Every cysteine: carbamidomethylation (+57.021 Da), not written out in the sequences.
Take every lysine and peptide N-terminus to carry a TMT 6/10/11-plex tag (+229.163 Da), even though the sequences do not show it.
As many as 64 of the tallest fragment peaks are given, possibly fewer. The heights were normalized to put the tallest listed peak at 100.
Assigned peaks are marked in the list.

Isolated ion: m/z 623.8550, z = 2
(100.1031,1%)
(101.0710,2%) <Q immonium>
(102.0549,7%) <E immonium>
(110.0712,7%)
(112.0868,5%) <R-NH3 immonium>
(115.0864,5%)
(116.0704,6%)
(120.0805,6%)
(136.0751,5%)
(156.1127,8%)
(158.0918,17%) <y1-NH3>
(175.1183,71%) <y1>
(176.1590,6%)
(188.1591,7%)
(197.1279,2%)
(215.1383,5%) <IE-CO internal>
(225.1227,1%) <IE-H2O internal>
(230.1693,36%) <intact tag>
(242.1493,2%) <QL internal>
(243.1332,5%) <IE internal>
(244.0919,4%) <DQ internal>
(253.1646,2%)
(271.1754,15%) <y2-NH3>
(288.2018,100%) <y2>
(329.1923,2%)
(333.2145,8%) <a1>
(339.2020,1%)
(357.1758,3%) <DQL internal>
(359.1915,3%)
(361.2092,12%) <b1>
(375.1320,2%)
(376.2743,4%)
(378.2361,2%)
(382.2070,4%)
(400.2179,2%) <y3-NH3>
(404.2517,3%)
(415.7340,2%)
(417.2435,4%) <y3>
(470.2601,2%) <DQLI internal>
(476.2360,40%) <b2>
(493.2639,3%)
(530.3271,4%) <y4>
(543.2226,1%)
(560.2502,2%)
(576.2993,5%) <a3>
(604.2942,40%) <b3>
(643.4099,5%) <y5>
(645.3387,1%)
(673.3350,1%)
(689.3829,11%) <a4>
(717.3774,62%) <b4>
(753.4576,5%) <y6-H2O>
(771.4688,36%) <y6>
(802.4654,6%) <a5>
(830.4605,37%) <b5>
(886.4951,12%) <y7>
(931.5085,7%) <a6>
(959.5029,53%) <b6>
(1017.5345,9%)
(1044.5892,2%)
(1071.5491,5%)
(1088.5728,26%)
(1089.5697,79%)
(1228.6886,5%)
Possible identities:
#1 MDQLIEIR	99%
Mods: only the fixed ones
Calculated mass: 1245.6954 Da
Cleavages seen: 7 of 7
Taxon: Nematostella vectensis
Order not shown by the fragments: none

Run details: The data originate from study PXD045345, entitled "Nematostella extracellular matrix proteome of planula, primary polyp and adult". Organism: Nematostella vectensis. Conditions of this sample: material: decellularized mesoglea (extracellular matrix). Digest: trypsin. Note that the instrument was Q Exactive.